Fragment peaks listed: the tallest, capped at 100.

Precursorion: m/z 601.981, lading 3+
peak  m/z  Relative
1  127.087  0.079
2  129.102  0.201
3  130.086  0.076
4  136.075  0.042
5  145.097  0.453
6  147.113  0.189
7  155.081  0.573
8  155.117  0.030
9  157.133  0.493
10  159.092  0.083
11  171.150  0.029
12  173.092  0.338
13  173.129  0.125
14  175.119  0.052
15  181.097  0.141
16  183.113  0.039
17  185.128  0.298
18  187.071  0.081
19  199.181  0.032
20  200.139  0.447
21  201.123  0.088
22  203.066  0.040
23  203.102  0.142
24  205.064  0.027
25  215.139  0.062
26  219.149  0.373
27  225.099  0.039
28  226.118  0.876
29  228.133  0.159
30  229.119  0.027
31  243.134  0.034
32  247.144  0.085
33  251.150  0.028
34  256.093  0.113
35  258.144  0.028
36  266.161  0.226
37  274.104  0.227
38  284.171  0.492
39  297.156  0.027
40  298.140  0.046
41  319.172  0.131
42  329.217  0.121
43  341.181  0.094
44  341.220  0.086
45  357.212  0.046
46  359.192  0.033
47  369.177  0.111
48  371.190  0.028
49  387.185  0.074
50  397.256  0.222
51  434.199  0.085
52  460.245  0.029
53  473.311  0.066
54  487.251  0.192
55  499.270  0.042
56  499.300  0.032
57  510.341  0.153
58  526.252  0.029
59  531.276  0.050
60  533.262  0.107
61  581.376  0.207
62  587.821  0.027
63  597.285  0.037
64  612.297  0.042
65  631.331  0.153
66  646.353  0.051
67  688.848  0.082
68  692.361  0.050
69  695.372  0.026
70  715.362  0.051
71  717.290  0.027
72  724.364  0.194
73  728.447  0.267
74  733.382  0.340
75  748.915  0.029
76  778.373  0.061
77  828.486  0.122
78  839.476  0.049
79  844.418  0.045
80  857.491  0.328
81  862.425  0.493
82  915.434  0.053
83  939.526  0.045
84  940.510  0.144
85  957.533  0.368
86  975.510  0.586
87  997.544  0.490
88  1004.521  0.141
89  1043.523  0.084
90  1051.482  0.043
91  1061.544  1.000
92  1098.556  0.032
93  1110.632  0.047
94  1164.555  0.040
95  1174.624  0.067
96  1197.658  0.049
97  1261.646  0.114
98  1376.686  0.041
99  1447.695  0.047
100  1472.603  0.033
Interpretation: ATAIADSLGM(ox)EFALIHK
Chance of being right: 99%
Also possible: none
Modifications: oxidation on M10; Elemental formula: C80H130N20O25S; Calculated mass: 1802.9237 Da; Intensity explained: 62%; Cleavages seen: 14 of 16; Protein's organism: Sordaria macrospora; Neutral mass: 1802.921 Da; Stretches of unproven order: A1-T2, A3-I4
Fragment matches: 1061.544 [y9]; 226.118 [b3-H2O]; 155.081 [b2-H2O]; 157.133 [internal AI-CO]; 284.171 [y2]; 997.544 [y9-CH4SO]; 145.097 [a2]; 173.092 [b2]; 857.491 [y7]; 185.128 [internal AI]; 728.447 [y6]; 274.104 [internal ADS]; 266.161 [y2-H2O]; 397.256 [y3]; 581.376 [y5]; 129.102 [y1-H2O]; 724.364 [y13(2+)]; 147.113 [y1]; 510.341 [y4]; 631.331 [y11(2+)]; 1004.521 [y8]; 173.129 [internal SL-CO]; 329.217 [a4]; 1261.646 [y11]; 256.093 [internal ADS-H2O]; 201.123 [internal SL]; 1043.523 [y9-H2O]; 688.848 [y12(2+)]; 187.071 [internal AD]; 130.086 [y1-NH3]; 387.185 [internal IADS]; 1174.624 [y10]; 715.362 [y13-H2O(2+)]; 531.276 [y9(2+)]; 692.361 [y13-CH4SO(2+)]; 1197.658 [y11-CH4SO]; 839.476 [y7-H2O]; 1110.632 [y10-CH4SO]; 357.212 [b4]; 612.297 [b7-H2O]; 1376.686 [y12]; 203.066 [internal DS]; 183.113 [internal SL-H2O]; 371.190 [internal AIAD]; 251.150 [internal IH]; 258.144 [internal SLG]; 587.821 [y10(2+)]; 205.064 [internal GM(ox)]

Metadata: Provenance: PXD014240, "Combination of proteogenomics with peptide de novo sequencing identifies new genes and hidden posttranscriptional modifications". In terms of species, the sample is from Sordaria macrospora. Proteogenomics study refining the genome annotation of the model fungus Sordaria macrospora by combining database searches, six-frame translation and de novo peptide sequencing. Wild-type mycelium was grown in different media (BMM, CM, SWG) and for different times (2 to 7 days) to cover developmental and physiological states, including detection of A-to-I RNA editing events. Experimental condition: strain: R19027 (wild type); genotype: wild type; genome: PRJNA391581; material: mycelium; time: 7 days; medium: BMM liquid medium; method: trypsin digestion, pH 8. Protease used: trypsin.